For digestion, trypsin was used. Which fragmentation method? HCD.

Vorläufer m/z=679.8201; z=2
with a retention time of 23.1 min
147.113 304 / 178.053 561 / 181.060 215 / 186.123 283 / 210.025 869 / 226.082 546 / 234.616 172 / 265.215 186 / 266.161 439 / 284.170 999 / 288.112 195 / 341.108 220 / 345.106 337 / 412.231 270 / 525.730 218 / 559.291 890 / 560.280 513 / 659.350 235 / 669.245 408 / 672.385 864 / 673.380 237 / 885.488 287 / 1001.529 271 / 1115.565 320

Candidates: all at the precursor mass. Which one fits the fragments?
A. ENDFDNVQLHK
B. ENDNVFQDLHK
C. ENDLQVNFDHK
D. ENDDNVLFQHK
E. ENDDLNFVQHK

D

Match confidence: confident, 99%
Fragment annotation:
147.113: y_1
226.082: b_2-H2O
266.161: y_2-H2O
284.170: y_2
341.108: b_3-H2O
345.106: NDD internal
412.231: y_3
559.291: y_4
669.245: b_6-H2O
672.385: y_5
885.488: y_7
1115.565: y_9